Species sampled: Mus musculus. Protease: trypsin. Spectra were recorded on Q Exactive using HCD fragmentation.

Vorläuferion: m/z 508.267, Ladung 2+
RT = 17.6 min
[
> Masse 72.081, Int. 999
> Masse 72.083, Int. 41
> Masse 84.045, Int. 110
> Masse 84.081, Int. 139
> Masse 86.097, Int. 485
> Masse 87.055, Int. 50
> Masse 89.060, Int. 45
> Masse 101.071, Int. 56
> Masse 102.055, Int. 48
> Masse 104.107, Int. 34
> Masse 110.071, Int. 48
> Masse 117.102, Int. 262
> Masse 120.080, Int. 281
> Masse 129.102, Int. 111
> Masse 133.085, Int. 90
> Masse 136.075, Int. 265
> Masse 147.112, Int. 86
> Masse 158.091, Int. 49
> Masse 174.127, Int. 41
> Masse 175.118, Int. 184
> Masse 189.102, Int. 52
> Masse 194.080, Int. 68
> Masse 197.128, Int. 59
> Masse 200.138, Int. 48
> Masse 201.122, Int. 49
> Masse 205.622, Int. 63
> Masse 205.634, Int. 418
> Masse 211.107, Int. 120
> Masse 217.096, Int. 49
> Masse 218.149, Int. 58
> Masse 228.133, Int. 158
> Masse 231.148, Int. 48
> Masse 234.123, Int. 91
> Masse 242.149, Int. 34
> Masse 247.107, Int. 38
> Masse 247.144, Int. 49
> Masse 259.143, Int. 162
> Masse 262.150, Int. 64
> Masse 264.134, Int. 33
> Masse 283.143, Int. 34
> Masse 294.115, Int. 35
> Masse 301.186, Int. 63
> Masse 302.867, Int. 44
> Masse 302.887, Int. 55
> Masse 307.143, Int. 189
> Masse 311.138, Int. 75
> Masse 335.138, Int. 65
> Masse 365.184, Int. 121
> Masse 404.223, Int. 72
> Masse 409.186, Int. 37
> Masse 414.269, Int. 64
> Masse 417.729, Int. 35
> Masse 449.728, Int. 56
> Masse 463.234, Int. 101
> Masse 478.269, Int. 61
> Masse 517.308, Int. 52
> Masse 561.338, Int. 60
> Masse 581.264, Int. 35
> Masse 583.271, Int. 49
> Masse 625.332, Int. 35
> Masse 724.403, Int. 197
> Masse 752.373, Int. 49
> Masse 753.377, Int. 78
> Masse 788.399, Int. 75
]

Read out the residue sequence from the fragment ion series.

Precursor neutral mass is 1014.519 Da (m/z 508.267, charge state 2+).

y series from the C-terminal end, starting value H2O + H+ (19.018):
y1 147.112: +128.094 = K
y2 218.149: +71.037 = A
y3 365.184: +147.035 = M(+15.99)
y4 478.269: +113.085 = L/I
y5 625.332: +147.063 = F
y6 788.399: +163.067 = Y
Last y ion to whole peptide (MH+): 227.13 = a gap, perhaps A + R, or L/I + N, or Q + V

The steps fix <gap 227.13>YFLM(+15.99)AK, where a mass stands for residues that they leave open. L is written for L/I.

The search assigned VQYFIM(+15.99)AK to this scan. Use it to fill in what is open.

Gap 227.13 -> VQ (227.127)
Its calculated mass is 1014.521 Da, and the precursor gives 1014.519.

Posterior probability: 0.99
Identified fragments:
| m/z | ion |
|---|---|
| 72.081 | immonium V |
| 84.045 | immonium Q-NH3 |
| 84.081 | immonium K-NH3 |
| 86.097 | immonium L/I |
| 101.071 | immonium Q |
| 120.080 | immonium F |
| 129.102 | y1-H2O |
| 136.075 | immonium Y |
| 147.112 | y1 |
| 200.138 | a2 |
| 201.122 | y2-NH3 |
| 211.107 | b2-NH3 |
| 218.149 | y2 |
| 228.133 | b2 |
| 283.143 | int YF-CO |
| 301.186 | y3-CH4SO |
| 311.138 | int YF |
| 365.184 | y3 |
| 414.269 | y4-CH4SO |
| 478.269 | y4 |
| 561.338 | y5-CH4SO |
| 625.332 | y5 |
| 724.403 | y6-CH4SO |
| 788.399 | y6 |